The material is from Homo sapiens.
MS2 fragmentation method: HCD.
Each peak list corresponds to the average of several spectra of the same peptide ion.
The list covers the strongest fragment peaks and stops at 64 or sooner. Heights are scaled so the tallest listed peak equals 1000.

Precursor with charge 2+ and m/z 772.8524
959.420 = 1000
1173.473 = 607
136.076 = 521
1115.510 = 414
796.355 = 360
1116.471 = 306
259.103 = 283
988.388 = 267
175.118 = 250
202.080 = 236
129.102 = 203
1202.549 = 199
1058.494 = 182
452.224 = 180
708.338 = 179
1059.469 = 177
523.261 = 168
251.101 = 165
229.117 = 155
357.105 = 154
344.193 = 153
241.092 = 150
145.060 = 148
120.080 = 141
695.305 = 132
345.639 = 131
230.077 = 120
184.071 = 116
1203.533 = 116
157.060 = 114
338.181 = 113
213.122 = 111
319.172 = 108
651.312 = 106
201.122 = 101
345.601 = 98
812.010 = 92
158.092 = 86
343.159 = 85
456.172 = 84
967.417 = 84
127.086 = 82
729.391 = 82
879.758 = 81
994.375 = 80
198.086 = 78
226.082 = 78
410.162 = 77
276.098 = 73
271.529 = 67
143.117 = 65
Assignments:
* 175.118 = y1 +R
* 452.224 = y4 +YGG
* 695.305 = y6 +NE
* 796.355 = y7 +T
* 959.420 = y8 +Y
* 1058.494 = y9 +V
* 1115.510 = y10 +G
* 1202.549 = y11 +S
* 229.117 = b2 +ID
* 343.159 = b3 +N
* 158.092 = y1-NH3
* 201.122 = a2
* 145.060 = internal-SG
* 184.071 = internal-NS-H2O
* 202.080 = internal-NS
* 230.077 = internal-DN
* 241.092 = internal-NSG-H2O
* 259.103 = internal-NSG
* 136.076 = Y immonium
* 1203.533 = y11+i
ID: IDNSGVYTNEYGGR (confidence 0.99)
Formula: C65H97N19O25
Matched intensity: 53%
Bonds covered: 9 of 13
From protein: Desmoglein-1 (DSG1, Q02413)
Position in protein: 627-640
Organism: Homo sapiens
Order not shown by the fragments: I1-D2, N9-E10, Y11-G13